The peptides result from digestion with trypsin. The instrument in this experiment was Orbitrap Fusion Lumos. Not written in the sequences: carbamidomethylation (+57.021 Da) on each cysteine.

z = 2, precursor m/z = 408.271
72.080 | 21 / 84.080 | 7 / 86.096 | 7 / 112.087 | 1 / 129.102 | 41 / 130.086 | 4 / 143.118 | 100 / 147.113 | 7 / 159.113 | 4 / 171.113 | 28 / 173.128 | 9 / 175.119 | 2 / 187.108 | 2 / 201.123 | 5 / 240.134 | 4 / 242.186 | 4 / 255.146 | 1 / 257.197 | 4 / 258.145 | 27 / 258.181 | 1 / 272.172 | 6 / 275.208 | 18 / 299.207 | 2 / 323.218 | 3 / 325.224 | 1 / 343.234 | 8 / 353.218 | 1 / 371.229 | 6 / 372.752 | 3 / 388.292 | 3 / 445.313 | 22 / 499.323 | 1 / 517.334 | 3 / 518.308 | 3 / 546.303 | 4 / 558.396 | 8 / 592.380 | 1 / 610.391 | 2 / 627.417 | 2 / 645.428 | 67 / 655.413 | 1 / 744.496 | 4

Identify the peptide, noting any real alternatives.
AVSLGLKK [confident, 99%]

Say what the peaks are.
* 72.08 = Imm-V
* 84.08 = Imm-K-NH3
* 86.10 = Imm-L/I
* 129.10 = y1-H2O
* 130.09 = y1-NH3
* 143.12 = a2
* 147.11 = y1
* 159.11 = int(VS-CO)
* 171.11 = b2
* 173.13 = int(SL-CO)
* 187.11 = int(VS)
* 201.12 = int(SL)
* 240.13 = b3-H2O
* 242.19 = int(LK)
* 257.20 = y2-H2O
* 258.15 = b3
* 258.18 = y2-NH3
* 275.21 = y2
* 299.21 = int(GLK)
* 323.22 = y6++
* 343.23 = a4
* 353.22 = b4-H2O
* 371.23 = b4
* 372.75 = y7++
* 388.29 = y3
* 445.31 = y4
* 558.40 = y5
* 627.42 = y6-H2O
* 645.43 = y6
* 744.50 = y7

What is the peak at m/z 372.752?
m/z 372.752: y7++, the last 7 residues (VSLGLKK), charge 2+.

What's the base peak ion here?
Ion: a2. m/z: 143.118. Corresponds to the first 2 residues (AV), charge 1+, minus CO.

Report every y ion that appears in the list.
y1, y2, y3, y4, y5, y6 and y7.